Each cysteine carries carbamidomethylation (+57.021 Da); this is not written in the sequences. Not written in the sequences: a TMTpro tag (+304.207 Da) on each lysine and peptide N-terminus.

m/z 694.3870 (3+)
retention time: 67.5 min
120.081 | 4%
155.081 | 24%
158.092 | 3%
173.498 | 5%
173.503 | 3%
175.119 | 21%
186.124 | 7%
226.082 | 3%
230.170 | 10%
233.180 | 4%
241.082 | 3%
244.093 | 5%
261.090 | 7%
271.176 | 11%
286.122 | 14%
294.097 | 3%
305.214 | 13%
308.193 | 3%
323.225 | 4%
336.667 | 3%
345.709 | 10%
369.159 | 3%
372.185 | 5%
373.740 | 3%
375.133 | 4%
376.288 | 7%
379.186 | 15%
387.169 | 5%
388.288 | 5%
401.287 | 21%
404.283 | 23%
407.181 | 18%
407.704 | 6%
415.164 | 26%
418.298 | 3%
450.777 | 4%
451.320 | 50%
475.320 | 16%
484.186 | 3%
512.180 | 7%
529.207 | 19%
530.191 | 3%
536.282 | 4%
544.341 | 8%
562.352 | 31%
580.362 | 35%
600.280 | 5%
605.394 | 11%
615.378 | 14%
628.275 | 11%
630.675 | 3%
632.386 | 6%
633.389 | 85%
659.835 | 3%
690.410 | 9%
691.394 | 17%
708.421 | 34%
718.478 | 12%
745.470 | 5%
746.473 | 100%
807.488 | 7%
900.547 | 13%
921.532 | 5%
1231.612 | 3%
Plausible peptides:
- VASALPGMENVQEK, probability 0.99
Mods: only the fixed ones; Molecular formula: C78[13C]14H155N19[15N]4O28S; Mass error: -4.4 ppm; Matched intensity: 75%; Protein match: Ras-related protein Rab-6B (Rab6b, A0A0G2JT78); Protein's organism: Rattus norvegicus; Precursor neutral mass: 2080.139 Da; Order taken from the database: P6-G7, M8-E9
Fragment assignments:
746.473 → b5
633.389 → b4
451.320 → y1
580.362 → y2
708.421 → y3
562.352 → b3
415.164 → PGME internal
155.081 → PG internal
404.283 → b1
529.207 → PGMEN internal
691.394 → y3-NH3
475.320 → b2
286.122 → PGM internal
615.378 → b4-H2O
305.214 → intact tag
900.547 → b7
718.478 → a5
628.275 → PGMENV internal
605.394 → a4
345.709 → y3-H2O^2+
690.410 → y3-H2O
544.341 → b3-H2O
376.288 → a1
807.488 → y4
261.090 → ME internal
921.532 → y5
244.093 → EN internal
536.282 → y12^3+
375.133 → MEN internal
226.082 → EN-H2O internal
659.835 → y9-NH3^2+

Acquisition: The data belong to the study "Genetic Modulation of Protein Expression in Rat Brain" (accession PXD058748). organism=Rattus norvegicus. Sample conditions: material: whole brain. The digestion used trypsin. Fragmentation: HCD; instrument: Orbitrap Fusion.